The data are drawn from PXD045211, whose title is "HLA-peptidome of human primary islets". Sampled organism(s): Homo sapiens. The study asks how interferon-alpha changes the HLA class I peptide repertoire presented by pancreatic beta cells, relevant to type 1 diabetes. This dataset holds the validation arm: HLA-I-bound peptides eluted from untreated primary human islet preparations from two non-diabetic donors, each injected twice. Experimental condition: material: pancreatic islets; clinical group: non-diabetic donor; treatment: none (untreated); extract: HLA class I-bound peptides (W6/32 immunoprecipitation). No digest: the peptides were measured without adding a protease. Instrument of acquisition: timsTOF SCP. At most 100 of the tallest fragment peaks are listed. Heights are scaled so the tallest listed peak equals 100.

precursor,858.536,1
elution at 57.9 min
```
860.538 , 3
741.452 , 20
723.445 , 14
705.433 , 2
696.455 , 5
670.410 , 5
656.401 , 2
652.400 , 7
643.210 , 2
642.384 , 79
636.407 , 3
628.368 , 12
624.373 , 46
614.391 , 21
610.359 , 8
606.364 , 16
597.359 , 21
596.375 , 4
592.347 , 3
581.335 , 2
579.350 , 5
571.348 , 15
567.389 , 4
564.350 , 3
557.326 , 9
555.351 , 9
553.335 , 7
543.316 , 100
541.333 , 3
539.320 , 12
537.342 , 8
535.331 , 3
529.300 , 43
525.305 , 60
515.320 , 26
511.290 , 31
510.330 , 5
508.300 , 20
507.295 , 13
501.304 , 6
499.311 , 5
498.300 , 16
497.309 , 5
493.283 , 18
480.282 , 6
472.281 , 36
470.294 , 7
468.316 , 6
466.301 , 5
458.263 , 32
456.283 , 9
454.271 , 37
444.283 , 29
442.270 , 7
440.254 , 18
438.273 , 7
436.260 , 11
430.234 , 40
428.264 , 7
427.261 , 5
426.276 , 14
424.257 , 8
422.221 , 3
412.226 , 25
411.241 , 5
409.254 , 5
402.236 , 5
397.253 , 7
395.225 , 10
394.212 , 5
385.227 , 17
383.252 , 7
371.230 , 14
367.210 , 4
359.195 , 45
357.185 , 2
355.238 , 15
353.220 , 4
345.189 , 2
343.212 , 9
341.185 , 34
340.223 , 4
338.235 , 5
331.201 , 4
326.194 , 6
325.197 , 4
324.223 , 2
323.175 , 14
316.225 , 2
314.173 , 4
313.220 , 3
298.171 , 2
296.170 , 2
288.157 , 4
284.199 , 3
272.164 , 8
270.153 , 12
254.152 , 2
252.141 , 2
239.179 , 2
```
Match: ALSSLAVVV
Conf.: high
PTMs: none | Calculated monoisotopic mass: 857.5222 Da | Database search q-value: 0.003 | From protein: Focadhesin (FOCAD, Q5VW36) | Residues: 963-971 | Organism: Homo sapiens | Neutral mass: 857.529 Da | Order not fixed by the main ion series: A1-S3
Assigned peaks: 543.316 (b6) | 642.384 (b7) | 525.305 (b6-H2O) | 624.373 (b7-H2O) | 359.195 (b4) | 454.271 (b5-H2O) | 472.281 (b5) | 341.185 (b4-H2O) | 444.283 (a5) | 515.320 (a6) | 614.391 (a7) | 741.452 (b8) | 371.230 (int SLAV) | 723.445 (b8-H2O) | 272.164 (b3) | 288.157 (int LSS) | 331.201 (a4) | 284.199 (int LAV) | 316.225 (y3) | 656.401 (y7-H2O)